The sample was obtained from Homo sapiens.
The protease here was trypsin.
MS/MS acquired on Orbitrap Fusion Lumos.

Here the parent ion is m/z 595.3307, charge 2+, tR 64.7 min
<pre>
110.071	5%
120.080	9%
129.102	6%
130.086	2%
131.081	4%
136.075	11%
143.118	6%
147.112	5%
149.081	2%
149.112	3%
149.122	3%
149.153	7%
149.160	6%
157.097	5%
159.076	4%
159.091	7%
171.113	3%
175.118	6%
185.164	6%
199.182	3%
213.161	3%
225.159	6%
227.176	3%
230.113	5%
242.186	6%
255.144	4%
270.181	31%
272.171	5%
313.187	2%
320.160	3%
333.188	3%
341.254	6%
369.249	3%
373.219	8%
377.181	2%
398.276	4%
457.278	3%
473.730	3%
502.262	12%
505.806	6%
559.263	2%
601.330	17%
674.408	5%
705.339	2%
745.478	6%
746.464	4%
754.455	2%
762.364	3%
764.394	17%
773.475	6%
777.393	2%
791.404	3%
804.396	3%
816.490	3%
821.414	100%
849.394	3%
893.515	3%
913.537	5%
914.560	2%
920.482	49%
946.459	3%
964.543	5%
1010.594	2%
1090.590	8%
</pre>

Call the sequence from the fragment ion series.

Precursor m/z 595.3307 at 2+ works out to 1188.647 Da neutral mass.

y series, read from the C-terminus, beginning at water plus a proton (19.018):
y1 175.118: +156.100 = R
y2 272.171: +97.053 = P
y3 373.219: +101.048 = T
y4 502.262: +129.043 = E
y5 601.330: +99.068 = V
y6 764.394: +163.064 = Y
y7 821.414: +57.020 = G
y8 920.482: +99.068 = V
y10 1090.590: +170.108 = tentatively A + V, or G + L/I, order unknown
Gap between the last y ion and the whole peptide (MH+): 99.06 = V

b series, N-terminal end first, starting from the mass of a proton (1.007):
b(n) 157.097: +156.090 = tentatively R, or G + V, order unknown
b(n) 270.181: +113.084 = L/I
b(n) 369.249: +99.068 = V

Joining the ladders at b 157.097 and y 1090.590: 57.03 = G

Sequence matched: VGIVGYVETPR (theoretical mass 1188.650 Da). Telling L from I takes more than these masses.

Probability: 99%
Peak annotations: {"175.118": "y1", "272.171": "y2", "373.219": "y3", "502.262": "y4", "601.330": "y5", "764.394": "y6", "821.414": "y7", "920.482": "y8", "1090.590": "y10", "157.097": "b2", "270.181": "b3", "369.249": "b4", "255.144": "y2-NH3", "129.102": "a2", "242.186": "a3", "341.254": "a4", "143.118": "internal GI-CO", "171.113": "internal GI", "185.164": "internal IV-CO", "213.161": "internal IV", "320.160": "internal VGY", "136.075": "imm. Y"}